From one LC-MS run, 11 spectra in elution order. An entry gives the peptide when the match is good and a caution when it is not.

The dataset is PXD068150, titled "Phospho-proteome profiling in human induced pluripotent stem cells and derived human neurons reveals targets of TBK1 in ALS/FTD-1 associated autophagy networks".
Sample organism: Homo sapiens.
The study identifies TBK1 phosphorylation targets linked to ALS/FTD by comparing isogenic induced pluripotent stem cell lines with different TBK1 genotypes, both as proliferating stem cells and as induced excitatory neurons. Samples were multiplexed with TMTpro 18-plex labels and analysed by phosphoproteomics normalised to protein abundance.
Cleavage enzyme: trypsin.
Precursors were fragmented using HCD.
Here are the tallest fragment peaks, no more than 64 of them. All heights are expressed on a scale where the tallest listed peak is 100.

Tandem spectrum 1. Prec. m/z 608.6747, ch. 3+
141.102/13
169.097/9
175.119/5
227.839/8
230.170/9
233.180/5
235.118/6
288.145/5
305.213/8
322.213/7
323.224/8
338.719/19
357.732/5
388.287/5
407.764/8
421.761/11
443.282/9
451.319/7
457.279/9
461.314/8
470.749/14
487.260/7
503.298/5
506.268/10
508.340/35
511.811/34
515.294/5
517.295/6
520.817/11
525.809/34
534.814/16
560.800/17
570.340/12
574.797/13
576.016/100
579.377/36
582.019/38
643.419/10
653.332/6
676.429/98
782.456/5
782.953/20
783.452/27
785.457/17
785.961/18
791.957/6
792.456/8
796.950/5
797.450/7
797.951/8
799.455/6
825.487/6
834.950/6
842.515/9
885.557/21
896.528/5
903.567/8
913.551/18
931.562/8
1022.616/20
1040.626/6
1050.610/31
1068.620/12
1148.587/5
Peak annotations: {"y1": 451.319, "y2": 508.340, "y3": 579.377, "y4": 676.429, "y4^2": 338.719, "b1": 461.314, "b5^2": 470.749, "b6^2": 506.268, "b7": 1148.587, "b7^2": 574.797, "b3-98": 643.419, "b3-98^2": 322.213, "b4-98^2": 357.732, "b5-98": 842.515, "b5-98^2": 421.761, "b6-98": 913.551, "b6-98^2": 457.279, "b7-98": 1050.610, "b7-98^2": 525.809, "parent-98^3": 576.016, "int(PA-28)": 141.102, "int(PA)": 169.097, "int(HP)": 235.118, "cleaved tag": 305.213}
Putative peptide: (tmtpro)-RLS(ph)AQAHPAGK(tmtpro)
Confidence: 99%

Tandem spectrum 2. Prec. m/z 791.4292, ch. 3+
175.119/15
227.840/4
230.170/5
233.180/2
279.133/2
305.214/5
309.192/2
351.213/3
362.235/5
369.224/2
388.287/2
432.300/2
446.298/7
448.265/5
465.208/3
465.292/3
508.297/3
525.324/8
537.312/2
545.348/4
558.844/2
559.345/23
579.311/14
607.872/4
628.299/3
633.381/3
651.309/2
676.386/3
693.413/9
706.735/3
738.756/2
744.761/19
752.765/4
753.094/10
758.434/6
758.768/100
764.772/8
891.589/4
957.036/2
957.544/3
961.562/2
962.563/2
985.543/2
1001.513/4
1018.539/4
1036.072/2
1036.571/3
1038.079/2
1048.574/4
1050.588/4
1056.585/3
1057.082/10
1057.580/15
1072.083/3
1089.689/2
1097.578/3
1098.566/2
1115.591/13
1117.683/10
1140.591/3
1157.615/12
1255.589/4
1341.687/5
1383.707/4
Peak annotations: {"y1": 175.119, "y4": 525.324, "y6": 693.413, "y12": 1255.589, "y12^2": 628.299, "b1": 362.235, "b3": 891.589, "b3^2": 446.298, "b5": 1117.683, "b5^2": 559.345, "b6^2": 607.872, "y4-17": 508.297, "y6-17": 676.386, "y12-98": 1157.615, "y12-98^2": 579.311, "y14-98": 1383.707, "y16-98^2": 957.036, "b16-98^2": 1050.588, "a5": 1089.689, "parent-98^3": 758.768, "int(PPR)": 351.213, "cleaved tag": 305.214, "y16-98^2 isotope": 957.544}
Putative peptide: (tmtpro)-GPK(tmtpro)PEPPGSGS(ph)PAPPRR
Confidence: 75%
Not ruled out: (tmtpro)-GPK(tmtpro)PEPPGS(ph)GSPAPPRR (10%)

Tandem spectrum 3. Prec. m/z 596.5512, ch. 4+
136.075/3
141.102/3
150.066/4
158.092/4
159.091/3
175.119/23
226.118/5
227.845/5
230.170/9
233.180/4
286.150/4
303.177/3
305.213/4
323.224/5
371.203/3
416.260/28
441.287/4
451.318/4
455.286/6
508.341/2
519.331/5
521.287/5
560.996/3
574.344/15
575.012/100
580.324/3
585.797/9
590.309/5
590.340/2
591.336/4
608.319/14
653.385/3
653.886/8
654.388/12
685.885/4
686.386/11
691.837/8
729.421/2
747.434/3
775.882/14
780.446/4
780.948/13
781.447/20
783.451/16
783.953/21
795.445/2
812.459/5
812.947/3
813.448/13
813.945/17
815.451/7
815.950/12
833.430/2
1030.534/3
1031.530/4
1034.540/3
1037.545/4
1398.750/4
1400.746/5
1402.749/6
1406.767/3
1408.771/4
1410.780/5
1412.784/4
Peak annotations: {"y1": 175.119, "y9^2": 585.797, "y11^2": 691.837, "y13^2": 775.882, "b2": 521.287, "b3": 608.319, "b5": 833.430, "y1-17": 158.092, "b3-18": 590.309, "a3": 580.324, "imm(W)": 159.091, "cleaved tag": 305.213}
Putative peptide: (tmtpro)-SESPQPAPDWGSQRPFHR
Confidence: 90%

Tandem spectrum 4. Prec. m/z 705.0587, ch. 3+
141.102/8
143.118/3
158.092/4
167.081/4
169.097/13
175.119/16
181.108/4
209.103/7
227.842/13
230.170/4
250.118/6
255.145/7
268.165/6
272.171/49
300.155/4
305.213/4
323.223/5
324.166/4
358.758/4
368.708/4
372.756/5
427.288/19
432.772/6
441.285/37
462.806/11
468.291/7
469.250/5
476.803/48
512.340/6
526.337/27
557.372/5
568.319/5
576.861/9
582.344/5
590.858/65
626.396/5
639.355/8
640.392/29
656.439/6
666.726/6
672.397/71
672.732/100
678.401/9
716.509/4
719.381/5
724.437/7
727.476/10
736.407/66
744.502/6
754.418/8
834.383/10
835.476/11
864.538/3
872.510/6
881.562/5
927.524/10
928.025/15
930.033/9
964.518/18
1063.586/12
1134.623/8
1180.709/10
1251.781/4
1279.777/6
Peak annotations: {"y1": 175.119, "y2": 272.171, "y7": 834.383, "b4": 744.502, "b4^2": 372.756, "b5": 881.562, "b5^2": 441.285, "b6^2": 476.803, "b7^2": 526.337, "b8": 1180.709, "b8^2": 590.858, "b9": 1279.777, "b9^2": 640.392, "b11^2": 724.437, "y1-17": 158.092, "y2-17": 255.145, "y4-98": 469.250, "y5-98": 568.319, "y6-98": 639.355, "y7-98": 736.407, "y7-98^2": 368.708, "y8-98": 835.476, "y9-98": 964.518, "y10-98": 1063.586, "y11-98": 1134.623, "b2-17": 557.372, "b3-17": 656.439, "b4-17": 727.476, "b5-17": 864.538, "b5-17^2": 432.772, "b6-17^2": 468.291, "b8-17^2": 582.344, "b14-98^2": 872.510, "a4": 716.509, "a9": 1251.781, "parent-98^3": 672.397, "int(PA-28)": 141.102, "int(PA)": 169.097, "int(AH-28)": 181.108, "int(AH)": 209.103, "int(VPA)": 268.165, "int(AVE)": 300.155, "cleaved tag": 305.213, "parent-98^3 isotope": 672.732}
Putative peptide: (tmtpro)-RIVAHAVEVPAVQS(ph)PR
Confidence: 99%

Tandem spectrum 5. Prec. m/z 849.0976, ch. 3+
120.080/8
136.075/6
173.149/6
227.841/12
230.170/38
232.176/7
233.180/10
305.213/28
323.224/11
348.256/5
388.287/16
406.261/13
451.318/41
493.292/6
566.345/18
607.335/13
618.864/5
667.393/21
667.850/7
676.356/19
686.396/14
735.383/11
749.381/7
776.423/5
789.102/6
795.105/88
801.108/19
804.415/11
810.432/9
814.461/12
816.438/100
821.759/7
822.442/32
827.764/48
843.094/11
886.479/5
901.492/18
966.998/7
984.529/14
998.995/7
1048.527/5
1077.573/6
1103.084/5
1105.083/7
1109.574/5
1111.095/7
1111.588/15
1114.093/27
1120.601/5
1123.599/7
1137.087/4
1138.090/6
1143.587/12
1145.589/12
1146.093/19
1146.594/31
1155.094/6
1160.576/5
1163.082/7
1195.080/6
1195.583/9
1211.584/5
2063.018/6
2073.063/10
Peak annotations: {"y1": 451.318, "y2": 566.345, "y3": 667.393, "y4": 814.461, "y5": 901.492, "y6": 1048.527, "y7": 1211.584, "y8^2": 822.442, "y9^2": 886.479, "b1": 406.261, "b2": 493.292, "b3": 607.335, "b6^2": 667.850, "b7^2": 749.381, "y6-64": 984.529, "b4-98": 676.356, "b5-98": 804.415, "b6-98^2": 618.864, "b12-98^2": 998.995, "parent-98^3": 816.438, "parent-64^3": 827.764, "parent-18^3": 843.094, "imm(F)": 120.080, "imm(Y)": 136.075, "cleaved tag": 305.213}
Putative peptide: (tmtpro)-TSNS(ph)QK(tmtpro)YM(ox)SFTDK(tmtpro)
Confidence: 99%

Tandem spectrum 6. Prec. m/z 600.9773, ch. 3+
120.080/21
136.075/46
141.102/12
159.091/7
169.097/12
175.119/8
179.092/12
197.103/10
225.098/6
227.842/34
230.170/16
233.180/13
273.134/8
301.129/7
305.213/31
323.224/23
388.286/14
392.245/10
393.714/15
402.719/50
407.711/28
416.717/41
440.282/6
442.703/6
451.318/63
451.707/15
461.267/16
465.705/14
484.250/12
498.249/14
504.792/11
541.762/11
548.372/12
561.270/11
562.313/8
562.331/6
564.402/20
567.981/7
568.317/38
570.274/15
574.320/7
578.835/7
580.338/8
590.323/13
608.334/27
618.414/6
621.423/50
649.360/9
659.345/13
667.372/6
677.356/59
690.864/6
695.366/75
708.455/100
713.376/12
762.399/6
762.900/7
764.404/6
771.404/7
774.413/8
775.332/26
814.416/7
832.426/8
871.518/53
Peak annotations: {"y1": 451.318, "y2": 564.402, "y3": 621.423, "y4": 708.455, "y5": 871.518, "y6^2": 504.792, "b1": 392.245, "b5^2": 465.705, "b2-98": 461.267, "b3-98": 608.334, "b4-98": 695.366, "b4-18": 775.332, "b5-98": 832.426, "b5-98^2": 416.717, "b6-98^2": 498.249, "b7-98^2": 541.762, "b8-98^2": 570.274, "parent-98^3": 568.317, "int(SH-28)": 197.103, "int(SH)": 225.098, "int(HY-28)": 273.134, "int(HY)": 301.129, "imm(F)": 120.080, "imm(Y)": 136.075, "cleaved tag": 305.213}
Putative peptide: (tmtpro)-SS(ph)FSHYSGLK(tmtpro)
Confidence: 90%
Not ruled out: (tmtpro)-S(ph)SFSHYSGLK(tmtpro) (5%)

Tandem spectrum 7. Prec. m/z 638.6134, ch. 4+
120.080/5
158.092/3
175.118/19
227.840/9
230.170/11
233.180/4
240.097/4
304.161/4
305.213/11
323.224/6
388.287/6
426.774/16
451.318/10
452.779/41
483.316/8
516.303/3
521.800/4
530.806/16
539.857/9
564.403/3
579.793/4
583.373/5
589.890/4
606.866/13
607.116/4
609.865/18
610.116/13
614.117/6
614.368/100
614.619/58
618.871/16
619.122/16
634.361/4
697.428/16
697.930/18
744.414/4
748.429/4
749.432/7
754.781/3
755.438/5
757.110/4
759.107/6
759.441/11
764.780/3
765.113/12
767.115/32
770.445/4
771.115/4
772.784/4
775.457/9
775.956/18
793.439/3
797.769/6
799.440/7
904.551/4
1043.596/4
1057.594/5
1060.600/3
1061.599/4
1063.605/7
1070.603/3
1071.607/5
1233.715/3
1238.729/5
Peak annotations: {"y1": 175.118, "y2": 304.161, "y5": 904.551, "y5^2": 452.779, "y7^2": 579.793, "b2^2": 426.774, "b3^2": 483.316, "b4^2": 539.857, "b5^2": 583.373, "b7^2": 697.428, "y1-17": 158.092, "y7-98": 1060.600, "y7-98^2": 530.806, "b9-98^2": 775.457, "parent-98^4": 614.117, "parent-17^4": 634.361, "cleaved tag": 305.213, "b7^2 isotope": 697.930}
Putative peptide: (tmtpro)-K(tmtpro)DLISLDSS(ph)PAK(tmtpro)ER
Confidence: 85%
Not ruled out: (tmtpro)-K(tmtpro)DLISLDS(ph)SPAK(tmtpro)ER (10%)

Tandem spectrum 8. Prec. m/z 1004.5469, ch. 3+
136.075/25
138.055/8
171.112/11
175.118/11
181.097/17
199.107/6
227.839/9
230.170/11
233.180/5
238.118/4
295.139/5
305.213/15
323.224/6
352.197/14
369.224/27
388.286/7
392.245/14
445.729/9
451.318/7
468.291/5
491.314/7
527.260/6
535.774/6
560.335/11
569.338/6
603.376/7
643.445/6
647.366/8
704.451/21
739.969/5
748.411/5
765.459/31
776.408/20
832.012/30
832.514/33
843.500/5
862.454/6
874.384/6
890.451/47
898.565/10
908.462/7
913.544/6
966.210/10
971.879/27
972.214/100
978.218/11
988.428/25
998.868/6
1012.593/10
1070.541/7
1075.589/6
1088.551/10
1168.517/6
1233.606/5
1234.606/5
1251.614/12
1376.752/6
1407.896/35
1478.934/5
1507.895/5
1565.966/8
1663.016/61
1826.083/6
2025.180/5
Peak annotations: {"y1": 175.118, "y3": 369.224, "y4": 468.291, "y5": 569.338, "y7": 765.459, "y10": 1407.896, "y10^2": 704.451, "y11": 1478.934, "y11^2": 739.969, "y12": 1565.966, "y13": 1663.016, "y13^2": 832.012, "y14": 1826.083, "y14^2": 913.544, "y16^2": 1012.593, "b1": 392.245, "b2": 491.314, "b5": 874.384, "b6": 988.428, "y3-17": 352.197, "b3-98": 560.335, "b4-98": 647.366, "b5-98": 776.408, "b6-98": 890.451, "b8-98": 1088.551, "b8-18": 1168.517, "b9-98": 1251.614, "parent-98^3": 971.879, "parent-17^3": 998.868, "int(PT-28)": 171.112, "int(PT-18)": 181.097, "int(PT)": 199.107, "int(PLK(tmtpro))": 643.445, "int(PSAPLK(tmtpro))": 898.565, "imm(Y)": 136.075, "cleaved tag": 305.213, "y13^2 isotope": 832.514}
Putative peptide: (tmtpro)-SVS(ph)SENPTYPSAPLK(tmtpro)PVTVPPR
Confidence: 65%
Not ruled out: (tmtpro)-SVSS(ph)ENPTYPSAPLK(tmtpro)PVTVPPR (25%)

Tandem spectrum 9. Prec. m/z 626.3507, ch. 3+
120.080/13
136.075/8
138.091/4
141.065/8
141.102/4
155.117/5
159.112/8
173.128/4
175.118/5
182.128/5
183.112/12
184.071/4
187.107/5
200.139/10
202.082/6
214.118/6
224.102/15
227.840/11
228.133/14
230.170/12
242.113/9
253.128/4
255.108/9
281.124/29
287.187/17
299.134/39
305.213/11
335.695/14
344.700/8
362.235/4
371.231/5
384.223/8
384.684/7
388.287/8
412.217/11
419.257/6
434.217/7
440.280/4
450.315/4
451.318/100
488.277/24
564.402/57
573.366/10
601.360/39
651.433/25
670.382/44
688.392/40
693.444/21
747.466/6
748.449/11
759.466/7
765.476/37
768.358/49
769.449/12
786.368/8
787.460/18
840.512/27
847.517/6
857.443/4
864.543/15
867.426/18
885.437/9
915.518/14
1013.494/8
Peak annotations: {"y1": 451.318, "y2": 564.402, "y3": 651.433, "y4": 765.476, "y5": 864.543, "b1": 362.235, "b2": 419.257, "b5": 786.368, "b6": 885.437, "b7": 1013.494, "y4-18": 747.466, "y4-17": 748.449, "y5-17": 847.517, "b3-98": 488.277, "b4-98": 601.360, "b5-98": 688.392, "b5-18": 768.358, "b6-98": 787.460, "b6-18": 867.426, "b7-98": 915.518, "a6": 857.443, "int(SV-28)": 159.112, "int(NS-18)": 184.071, "int(SV)": 187.107, "int(VQ-28)": 200.139, "int(NS)": 202.082, "int(VN)": 214.118, "int(VQ)": 228.133, "cleaved tag": 305.213}
Putative peptide: (tmtpro)-GGS(ph)ISVQVNSIK(tmtpro)
Confidence: 99%

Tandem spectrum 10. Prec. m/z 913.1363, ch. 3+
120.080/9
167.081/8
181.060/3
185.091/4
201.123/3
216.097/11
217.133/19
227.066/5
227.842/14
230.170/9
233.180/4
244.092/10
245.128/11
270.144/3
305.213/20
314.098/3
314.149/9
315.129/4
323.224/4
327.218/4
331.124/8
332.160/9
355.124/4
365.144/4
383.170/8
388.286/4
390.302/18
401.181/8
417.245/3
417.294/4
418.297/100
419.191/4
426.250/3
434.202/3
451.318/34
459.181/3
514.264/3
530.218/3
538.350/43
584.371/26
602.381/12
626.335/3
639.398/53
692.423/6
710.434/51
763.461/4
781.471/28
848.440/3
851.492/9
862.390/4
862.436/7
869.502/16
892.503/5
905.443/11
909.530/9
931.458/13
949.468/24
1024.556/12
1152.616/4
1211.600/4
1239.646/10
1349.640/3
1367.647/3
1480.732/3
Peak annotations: {"y1": 451.318, "y2": 538.350, "y3": 639.398, "y4": 710.434, "y5": 781.471, "y6": 909.530, "y7": 1024.556, "y8": 1152.616, "y9": 1239.646, "b1": 418.297, "b3": 602.381, "b8": 1211.600, "y4-18": 692.423, "y5-18": 763.461, "y6-17": 892.503, "b3-18": 584.371, "b6-98": 869.502, "b6-18": 949.468, "b10-18": 1367.647, "b11-18": 1480.732, "a1": 390.302, "int(PS-18)": 167.081, "int(PS)": 185.091, "int(SL)": 201.123, "int(SQ)": 216.097, "int(PF-28)": 217.133, "int(QD)": 244.092, "int(PF)": 245.128, "int(PFS-18)": 314.149, "int(DQA)": 315.129, "int(SQD)": 331.124, "int(PFS)": 332.160, "int(PFSS)": 419.191, "int(SQDQ)": 459.181, "imm(F)": 120.080, "cleaved tag": 305.213}
Putative peptide: (tmtpro)-LPSPTS(ph)PFSSLSQDQAATSK(tmtpro)
Confidence: 40%
Not ruled out: (tmtpro)-LPS(ph)PTSPFSSLSQDQAATSK(tmtpro) (35%); (tmtpro)-LPSPT(ph)SPFSSLSQDQAATSK(tmtpro) (20%)

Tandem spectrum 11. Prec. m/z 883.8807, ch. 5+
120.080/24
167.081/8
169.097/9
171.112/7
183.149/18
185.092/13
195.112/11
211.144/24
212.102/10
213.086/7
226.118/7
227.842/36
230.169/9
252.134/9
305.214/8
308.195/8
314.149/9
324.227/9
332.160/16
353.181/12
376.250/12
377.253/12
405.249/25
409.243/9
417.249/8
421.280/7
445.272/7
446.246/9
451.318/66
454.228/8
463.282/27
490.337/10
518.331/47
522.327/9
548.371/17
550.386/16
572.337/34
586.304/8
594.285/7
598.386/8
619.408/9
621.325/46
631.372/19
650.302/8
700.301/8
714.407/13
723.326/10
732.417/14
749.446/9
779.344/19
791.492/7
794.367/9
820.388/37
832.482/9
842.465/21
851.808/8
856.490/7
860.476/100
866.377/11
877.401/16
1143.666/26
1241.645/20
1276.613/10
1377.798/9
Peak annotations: {"y1": 451.318, "y2": 550.386, "y9": 1241.645, "y9^2": 621.325, "b1": 376.250, "b2": 463.282, "b4": 631.372, "b5": 732.417, "b6": 860.476, "b11": 1377.798, "y3-98": 619.408, "y5-98": 791.492, "y9-98": 1143.666, "y9-98^2": 572.337, "b2-18": 445.272, "b5-18": 714.407, "b6-18": 842.465, "a6": 832.482, "int(SP-18)": 167.081, "int(PA)": 169.097, "int(PL-28)": 183.149, "int(SP)": 185.092, "int(PP)": 195.112, "int(PL)": 211.144, "int(GGP)": 212.102, "int(PD)": 213.086, "int(QP)": 226.118, "int(PPL)": 308.195, "int(PLL)": 324.227, "int(PPSA)": 353.181, "int(PPPL)": 405.249, "int(PTPL)": 409.243, "int(PPLL)": 421.280, "int(PPSAT)": 454.228, "int(PPPLL)": 518.331, "int(PTPLL)": 522.327, "cleaved tag": 305.214}
Putative peptide: (tmtpro)-ASPATQPPPLLPPSATGPDATVGGPAPTPLLPPSATAS(ph)VK(tmtpro)
Confidence: 85%
Not ruled out: (tmtpro)-ASPATQPPPLLPPSATGPDATVGGPAPTPLLPPSAT(ph)ASVK(tmtpro) (5%)